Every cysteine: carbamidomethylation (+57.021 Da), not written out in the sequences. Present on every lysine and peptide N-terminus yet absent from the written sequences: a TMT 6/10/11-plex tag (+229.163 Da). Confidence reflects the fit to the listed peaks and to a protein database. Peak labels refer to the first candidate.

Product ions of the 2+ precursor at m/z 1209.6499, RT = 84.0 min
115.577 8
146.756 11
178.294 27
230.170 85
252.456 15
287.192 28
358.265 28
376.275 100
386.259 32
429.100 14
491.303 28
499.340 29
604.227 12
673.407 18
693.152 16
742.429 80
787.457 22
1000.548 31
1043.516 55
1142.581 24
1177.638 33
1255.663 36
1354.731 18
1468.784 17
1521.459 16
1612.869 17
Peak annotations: whole tag (230.170), b1 (287.192), a2 (358.265), y1 (376.275), b2 (386.259), y2 (491.303), b3 (499.340), y4-CH4SO (673.407), b5 (742.429), b8 (1043.516), b9 (1142.581), b10 (1255.663), b11 (1354.731), b12 (1468.784), y13-CH4SO (1612.869)
Shortlist: {"GVLQDGEDVLVNVNM[+15.9949]VDK": "99%"}
PTMs: oxidation on M15
Molecular formula: C98[13C]8H178N24[15N]2O35S
Theoretical neutral mass: 2417.2878 Da
Precursor error: -1.0 ppm
From protein: U4/U6.U5 tri-snRNP-associated protein 1 (Sart1, Q9Z315)
Species: Mus musculus
Neutral mass: 2417.285 Da
Residues whose order the peaks leave open: Q4-D5, G6-D8, V13-V16

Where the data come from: The study covers Homo sapiens and Mus musculus. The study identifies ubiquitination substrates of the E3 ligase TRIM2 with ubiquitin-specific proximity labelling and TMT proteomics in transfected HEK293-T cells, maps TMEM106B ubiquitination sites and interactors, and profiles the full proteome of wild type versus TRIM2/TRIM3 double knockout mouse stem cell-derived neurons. The sample: method: TMT isobaric labelling, high pH reversed-phase fractionation, nanoLC-MS/MS DDA; fraction: fraction 10. The proteins had been digested by trypsin. Fragmentation used: HCD.